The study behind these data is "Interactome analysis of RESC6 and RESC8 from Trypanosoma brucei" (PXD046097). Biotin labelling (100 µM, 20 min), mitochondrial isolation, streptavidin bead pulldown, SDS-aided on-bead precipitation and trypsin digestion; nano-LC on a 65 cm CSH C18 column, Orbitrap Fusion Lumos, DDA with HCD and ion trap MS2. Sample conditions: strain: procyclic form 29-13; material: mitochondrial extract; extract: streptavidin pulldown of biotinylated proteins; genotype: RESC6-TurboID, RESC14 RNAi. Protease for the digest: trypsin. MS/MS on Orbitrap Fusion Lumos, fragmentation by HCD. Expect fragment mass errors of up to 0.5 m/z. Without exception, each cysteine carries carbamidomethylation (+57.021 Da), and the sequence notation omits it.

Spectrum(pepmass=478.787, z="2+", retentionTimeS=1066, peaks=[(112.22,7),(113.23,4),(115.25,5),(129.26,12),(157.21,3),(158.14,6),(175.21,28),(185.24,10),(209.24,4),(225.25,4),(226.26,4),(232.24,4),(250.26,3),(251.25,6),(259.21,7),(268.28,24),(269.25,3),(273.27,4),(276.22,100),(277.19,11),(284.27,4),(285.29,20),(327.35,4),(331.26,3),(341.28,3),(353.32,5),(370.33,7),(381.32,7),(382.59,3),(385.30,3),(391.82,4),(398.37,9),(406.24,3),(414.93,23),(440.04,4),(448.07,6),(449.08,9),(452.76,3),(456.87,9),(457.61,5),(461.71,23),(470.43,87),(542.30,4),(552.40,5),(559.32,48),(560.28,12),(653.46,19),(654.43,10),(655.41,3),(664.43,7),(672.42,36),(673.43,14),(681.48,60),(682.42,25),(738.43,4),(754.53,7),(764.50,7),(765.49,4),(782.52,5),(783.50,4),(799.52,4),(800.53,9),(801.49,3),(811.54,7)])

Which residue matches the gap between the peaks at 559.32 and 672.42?
Difference 113.10, in line with leucine or isoleucine (L/I) (residue mass 113.08).

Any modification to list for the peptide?
No modification to report.

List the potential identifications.
KRIPGETR (0.99)

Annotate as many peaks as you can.
y1-H2O at 157.21 | y1-NH3 at 158.14 | y1 at 175.21 | y2-NH3 at 259.21 | b2-NH3 at 268.28 | y2 at 276.22 | b2 at 285.29 | a3 at 370.33 | b3-NH3 at 381.32 | b3 at 398.37 | y7++ at 414.93 | y5-NH3 at 542.30 | b5 at 552.40 | y5 at 559.32 | y5 13C at 560.28 | a6 at 653.46 | b6-NH3 at 664.43 | y6 at 672.42 | y6 13C at 673.43 | b6 at 681.48 | b6 13C at 682.42 | a7 at 754.53 | b7-H2O at 764.50 | b7 at 782.52 | y7-NH3 at 811.54

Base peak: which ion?
m/z 276.22 is labelled y2, which refers to the last 2 residues (TR), charge 1+.

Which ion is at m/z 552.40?
m/z 552.40 is labelled b5, which refers to the first 5 residues (KRIPG), charge 1+.

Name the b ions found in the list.
b2, b3, b5, b6 and b7.